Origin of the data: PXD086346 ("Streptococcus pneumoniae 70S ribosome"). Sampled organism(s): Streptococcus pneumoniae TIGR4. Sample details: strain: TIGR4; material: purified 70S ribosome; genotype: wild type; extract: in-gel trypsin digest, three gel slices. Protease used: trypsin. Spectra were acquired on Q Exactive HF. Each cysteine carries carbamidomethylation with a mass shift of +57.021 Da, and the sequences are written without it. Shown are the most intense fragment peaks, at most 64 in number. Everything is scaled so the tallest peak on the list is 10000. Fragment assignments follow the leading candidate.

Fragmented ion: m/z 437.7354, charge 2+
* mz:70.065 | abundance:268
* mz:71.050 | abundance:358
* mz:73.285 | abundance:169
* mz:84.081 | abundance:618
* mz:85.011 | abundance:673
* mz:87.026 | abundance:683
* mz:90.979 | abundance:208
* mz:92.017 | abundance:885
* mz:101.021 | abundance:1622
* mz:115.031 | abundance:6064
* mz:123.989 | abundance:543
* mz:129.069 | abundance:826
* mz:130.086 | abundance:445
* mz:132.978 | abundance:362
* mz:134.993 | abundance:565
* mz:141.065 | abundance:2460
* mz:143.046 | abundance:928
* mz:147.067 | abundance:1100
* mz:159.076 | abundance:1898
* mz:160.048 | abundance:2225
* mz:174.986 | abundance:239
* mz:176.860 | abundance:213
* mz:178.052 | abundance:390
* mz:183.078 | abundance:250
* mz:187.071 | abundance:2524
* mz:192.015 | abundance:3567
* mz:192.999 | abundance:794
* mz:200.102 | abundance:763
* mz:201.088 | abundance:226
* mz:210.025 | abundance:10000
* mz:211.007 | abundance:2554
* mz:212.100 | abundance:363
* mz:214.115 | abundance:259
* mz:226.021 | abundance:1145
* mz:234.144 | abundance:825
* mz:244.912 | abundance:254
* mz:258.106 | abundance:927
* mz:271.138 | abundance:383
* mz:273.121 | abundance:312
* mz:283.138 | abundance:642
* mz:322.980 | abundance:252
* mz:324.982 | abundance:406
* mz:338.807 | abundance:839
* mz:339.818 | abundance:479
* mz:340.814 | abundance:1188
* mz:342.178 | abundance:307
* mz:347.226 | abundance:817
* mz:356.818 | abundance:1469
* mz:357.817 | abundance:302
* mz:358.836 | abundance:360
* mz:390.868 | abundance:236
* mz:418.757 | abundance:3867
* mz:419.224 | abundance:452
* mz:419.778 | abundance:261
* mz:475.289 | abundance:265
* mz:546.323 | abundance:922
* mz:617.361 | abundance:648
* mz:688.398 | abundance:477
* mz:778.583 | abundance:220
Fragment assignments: immonium K-NH3 (84.081), y1-NH3 (130.086), a2 (159.076), b2 (187.071), y2 (234.144), b3 (258.106), y3 (347.226), y4 (475.289), y5 (546.323), y6 (617.361), y7 (688.398)
Possible sequences:
1. ADAAAQLSK	almost certain, 99%
Calculated mass: 873.4556 Da
Error: +0.7 ppm
Cleavages seen: 6 of 8
From protein: Uncharacterized protein (SP_0785, A0A0H2UPI5)
Organism: Streptococcus pneumoniae
Stretches of unproven order: A1-D2, S8-K9